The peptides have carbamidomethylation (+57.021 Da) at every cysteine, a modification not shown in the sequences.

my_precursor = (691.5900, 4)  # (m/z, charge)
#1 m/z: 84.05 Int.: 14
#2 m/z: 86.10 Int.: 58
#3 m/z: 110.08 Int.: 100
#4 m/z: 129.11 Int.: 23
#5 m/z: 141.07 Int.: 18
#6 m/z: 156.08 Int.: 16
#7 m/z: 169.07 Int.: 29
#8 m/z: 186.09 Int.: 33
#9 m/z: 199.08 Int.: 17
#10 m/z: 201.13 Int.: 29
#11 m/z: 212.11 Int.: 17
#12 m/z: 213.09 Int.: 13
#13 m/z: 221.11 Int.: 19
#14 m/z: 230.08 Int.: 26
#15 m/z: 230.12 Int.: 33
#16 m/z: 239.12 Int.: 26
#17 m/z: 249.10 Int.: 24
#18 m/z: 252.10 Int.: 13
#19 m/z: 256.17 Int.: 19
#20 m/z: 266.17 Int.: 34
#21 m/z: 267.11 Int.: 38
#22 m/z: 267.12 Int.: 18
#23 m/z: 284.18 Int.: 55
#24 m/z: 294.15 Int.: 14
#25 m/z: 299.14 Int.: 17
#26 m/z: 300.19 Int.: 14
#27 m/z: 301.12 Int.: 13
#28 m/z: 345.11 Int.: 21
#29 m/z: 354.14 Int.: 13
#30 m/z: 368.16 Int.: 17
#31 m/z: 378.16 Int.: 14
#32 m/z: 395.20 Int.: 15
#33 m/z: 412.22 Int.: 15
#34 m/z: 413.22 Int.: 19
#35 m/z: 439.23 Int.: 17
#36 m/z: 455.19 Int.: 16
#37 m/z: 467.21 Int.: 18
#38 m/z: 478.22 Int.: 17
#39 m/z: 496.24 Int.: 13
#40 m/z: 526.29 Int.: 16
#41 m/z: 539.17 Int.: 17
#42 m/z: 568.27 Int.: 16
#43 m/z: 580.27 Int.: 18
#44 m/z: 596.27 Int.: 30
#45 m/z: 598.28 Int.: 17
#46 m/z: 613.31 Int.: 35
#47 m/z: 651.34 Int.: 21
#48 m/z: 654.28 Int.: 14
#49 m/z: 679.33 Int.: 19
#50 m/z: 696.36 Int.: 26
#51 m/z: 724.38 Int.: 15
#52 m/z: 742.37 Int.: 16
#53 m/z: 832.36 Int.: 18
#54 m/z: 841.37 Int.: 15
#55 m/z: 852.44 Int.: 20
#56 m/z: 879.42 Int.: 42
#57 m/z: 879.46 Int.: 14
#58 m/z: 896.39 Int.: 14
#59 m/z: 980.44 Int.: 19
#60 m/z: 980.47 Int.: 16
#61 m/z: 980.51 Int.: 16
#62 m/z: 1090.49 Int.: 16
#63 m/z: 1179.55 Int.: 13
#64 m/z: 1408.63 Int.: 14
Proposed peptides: {"GQTQSLVVGVLGTDNDAQTHESLEHK": 0.90}
Mods: none; Monoisotopic mass: 2762.3471 Da; Bond coverage: 11 of 25; Protein: Polyribonucleotide nucleotidyltransferase (pnp, O25812); Residues: 345-370
Peak assignments: 169.07 b2-NH3+ | 186.09 b2+ | 284.18 y2+ | 300.19 internal SLV | 345.11 internal DND | 354.14 internal HES | 368.16 internal THE | 395.20 y3-H2O+ | 413.22 y3+ | 455.19 internal THES | 467.21 internal HESL | 526.29 y4+ | 598.28 b6-NH3+ | 613.31 y5+ | 696.36 b7-H2O+ | 724.38 y6-H2O+ | 742.37 y6+ | 832.36 y15-H2O++ | 841.37 y15++ | 852.44 b9-H2O+ | 879.42 y7+ | 980.47 y8+ | 1090.49 y9-H2O+ | 1179.55 y10+ | 1408.63 y12+

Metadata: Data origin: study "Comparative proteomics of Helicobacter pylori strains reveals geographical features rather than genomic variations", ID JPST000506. The sample: organism: Helicobacter pylori. Enzyme used for proteolysis: trypsin.